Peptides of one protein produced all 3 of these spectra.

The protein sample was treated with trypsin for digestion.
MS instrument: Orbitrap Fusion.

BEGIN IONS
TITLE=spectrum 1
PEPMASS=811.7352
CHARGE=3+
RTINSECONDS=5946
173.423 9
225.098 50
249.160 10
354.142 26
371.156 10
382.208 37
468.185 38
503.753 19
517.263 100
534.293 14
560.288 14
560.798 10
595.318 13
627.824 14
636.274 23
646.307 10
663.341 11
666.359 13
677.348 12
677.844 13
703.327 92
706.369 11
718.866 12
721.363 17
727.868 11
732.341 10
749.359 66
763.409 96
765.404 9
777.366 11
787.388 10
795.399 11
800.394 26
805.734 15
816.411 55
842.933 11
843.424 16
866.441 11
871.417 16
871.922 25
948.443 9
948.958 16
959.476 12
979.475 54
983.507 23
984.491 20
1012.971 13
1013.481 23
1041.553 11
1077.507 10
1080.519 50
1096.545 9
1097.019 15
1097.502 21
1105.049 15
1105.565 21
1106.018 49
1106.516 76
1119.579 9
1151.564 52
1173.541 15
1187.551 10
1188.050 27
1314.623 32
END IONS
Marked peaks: 517.263 y5 | 646.307 y6 | 703.327 y7 | 816.411 y8 | 979.475 y9 | 1080.519 y10 | 1151.564 y11 | 1314.623 y12 | 842.933 y15(2+) | 983.507 y18(2+) | 1105.049 y20(2+) | 225.098 b2 | 354.142 b3 | 468.185 b4 | 636.274 b6 | 749.359 b7 | 503.753 b9(2+) | 1119.579 b10 | 560.288 b10(2+) | 677.348 b12(2+) | 727.868 b13(2+) | 1096.545 y20-NH3(2+) | 732.341 b7-NH3 | 718.866 b13-H2O(2+) | 800.394 b14-H2O(2+) | 721.363 a7 | 805.734 parent-H2O(3+) | 371.156 int. EPGS | 534.293 int. KELY | 677.844 b12(2+) iso1
Top candidate: SHENPAIKELYATYLGEPGSEK
Match probability: 99%
Other contenders: none close

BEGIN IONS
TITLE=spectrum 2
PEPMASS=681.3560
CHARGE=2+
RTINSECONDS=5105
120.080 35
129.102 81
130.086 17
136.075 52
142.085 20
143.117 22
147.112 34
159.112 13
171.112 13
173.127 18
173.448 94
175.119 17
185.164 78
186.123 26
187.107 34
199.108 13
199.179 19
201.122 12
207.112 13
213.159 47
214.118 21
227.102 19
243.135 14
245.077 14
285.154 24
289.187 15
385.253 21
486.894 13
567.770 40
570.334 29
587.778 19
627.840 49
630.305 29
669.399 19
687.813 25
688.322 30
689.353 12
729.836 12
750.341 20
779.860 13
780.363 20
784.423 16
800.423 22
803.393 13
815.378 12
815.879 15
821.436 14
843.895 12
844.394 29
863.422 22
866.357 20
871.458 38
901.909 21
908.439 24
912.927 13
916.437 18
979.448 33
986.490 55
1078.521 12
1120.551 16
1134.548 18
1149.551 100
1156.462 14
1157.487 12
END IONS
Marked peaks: 175.119 y1 | 385.253 y3 | 570.334 y5 | 669.399 y6 | 784.423 y7 | 871.458 y8 | 986.490 y9 | 1149.551 y10 | 213.159 b2 | 863.422 b8 | 185.164 a2 | 285.154 int. VAN | 136.075 imm(Y)
Top candidate: VLYDSDVANPIR
Match probability: 99%
Other contenders: none close

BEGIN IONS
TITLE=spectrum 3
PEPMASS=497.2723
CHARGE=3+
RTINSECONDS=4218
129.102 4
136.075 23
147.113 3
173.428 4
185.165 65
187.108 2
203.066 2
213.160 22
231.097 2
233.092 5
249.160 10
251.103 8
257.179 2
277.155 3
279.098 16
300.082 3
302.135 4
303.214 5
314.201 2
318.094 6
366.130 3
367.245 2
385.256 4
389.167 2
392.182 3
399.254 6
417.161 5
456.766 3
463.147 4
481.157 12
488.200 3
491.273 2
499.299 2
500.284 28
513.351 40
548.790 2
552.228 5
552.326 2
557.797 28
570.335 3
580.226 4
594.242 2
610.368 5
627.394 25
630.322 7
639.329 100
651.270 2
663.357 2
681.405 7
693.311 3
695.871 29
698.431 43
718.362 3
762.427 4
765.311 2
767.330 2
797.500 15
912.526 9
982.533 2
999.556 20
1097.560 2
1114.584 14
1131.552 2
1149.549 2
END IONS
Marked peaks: 147.113 y1 | 303.214 y2 | 513.351 y4 | 257.179 y4(2+) | 627.394 y5 | 314.201 y5(2+) | 698.431 y6 | 797.500 y7 | 399.254 y7(2+) | 912.526 y8 | 456.766 y8(2+) | 999.556 y9 | 500.284 y9(2+) | 1114.584 y10 | 557.797 y10(2+) | 639.329 y11(2+) | 695.871 y12(2+) | 213.160 b2 | 693.311 b6 | 129.102 y1-H2O | 610.368 y5-NH3 | 681.405 y6-NH3 | 982.533 y9-NH3 | 1097.560 y10-NH3 | 548.790 y10-H2O(2+) | 630.322 y11-H2O(2+) | 185.165 a2 | 491.273 parent-H2O(3+) | 203.066 int. DS | 249.160 int. LY-CO | 251.103 int. YD-CO | 277.155 int. LY | 279.098 int. YD | 300.082 int. DSD-H2O | 302.135 int. SDV | 318.094 int. DSD | 366.130 int. YDS | 367.245 int. PIR | 392.182 int. LYD | 417.161 int. DSDV | 481.157 int. YDSD | 136.075 imm(Y)
Top candidate: VLYDSDVANPIRK
Match probability: 99%
Other contenders: none close

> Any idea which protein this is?
Iron hydrogenase small subunit (CLOSTASPAR_04877, C0D6I0, [Clostridium] asparagiforme).

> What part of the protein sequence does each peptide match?
VLYDSDVANPIR (85-96), VLYDSDVANPIRK (85-97), SHENPAIKELYATYLGEPGSEK (98-119).

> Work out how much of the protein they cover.
Coverage: 35 of 136 residues, 26%.